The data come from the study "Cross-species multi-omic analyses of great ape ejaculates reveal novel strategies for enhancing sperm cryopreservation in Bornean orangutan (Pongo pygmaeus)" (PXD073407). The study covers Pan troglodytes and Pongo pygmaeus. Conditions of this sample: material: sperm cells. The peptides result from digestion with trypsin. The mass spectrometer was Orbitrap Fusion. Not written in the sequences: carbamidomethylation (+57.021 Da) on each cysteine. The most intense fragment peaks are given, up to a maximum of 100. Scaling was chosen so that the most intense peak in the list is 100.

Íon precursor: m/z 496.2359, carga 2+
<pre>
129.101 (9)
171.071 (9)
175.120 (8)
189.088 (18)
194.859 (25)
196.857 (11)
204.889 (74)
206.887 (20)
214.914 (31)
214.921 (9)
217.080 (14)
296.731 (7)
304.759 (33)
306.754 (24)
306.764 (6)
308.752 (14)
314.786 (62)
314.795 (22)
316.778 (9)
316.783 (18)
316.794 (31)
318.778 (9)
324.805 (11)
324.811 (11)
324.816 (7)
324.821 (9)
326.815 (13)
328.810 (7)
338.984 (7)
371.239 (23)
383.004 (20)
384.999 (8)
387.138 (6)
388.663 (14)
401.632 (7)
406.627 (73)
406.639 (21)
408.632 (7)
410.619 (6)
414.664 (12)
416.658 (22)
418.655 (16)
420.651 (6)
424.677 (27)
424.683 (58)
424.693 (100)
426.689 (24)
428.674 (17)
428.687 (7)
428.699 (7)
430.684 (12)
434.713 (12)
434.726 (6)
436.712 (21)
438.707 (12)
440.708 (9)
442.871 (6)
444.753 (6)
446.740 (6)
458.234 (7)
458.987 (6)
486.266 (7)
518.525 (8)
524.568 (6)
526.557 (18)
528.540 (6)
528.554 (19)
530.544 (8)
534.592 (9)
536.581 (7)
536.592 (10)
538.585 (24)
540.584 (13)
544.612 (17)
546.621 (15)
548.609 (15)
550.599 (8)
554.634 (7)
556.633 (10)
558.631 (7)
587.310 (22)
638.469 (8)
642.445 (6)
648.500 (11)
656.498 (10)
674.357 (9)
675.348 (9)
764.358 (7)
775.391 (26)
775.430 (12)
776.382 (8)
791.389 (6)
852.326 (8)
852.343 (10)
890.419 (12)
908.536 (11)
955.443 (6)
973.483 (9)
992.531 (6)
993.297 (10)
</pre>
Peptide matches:
  TDTSTDPVR [fairly confident]
Mods: none; Calculated mass: 990.4618 Da; Precursor mass error: -4.6 ppm; Matched intensity: 10%; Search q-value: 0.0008; Precursor neutral mass: 990.457 Da; Residues the ladder does not order: P7-V8
Fragment assignments: y1 = 175.120, a2 = 189.088, b2 = 217.080, y3 = 371.239, y8-H2O²⁺ = 436.712, y4 = 486.266, y5 = 587.310, y6 = 674.357, y7 = 775.391, y8 = 890.419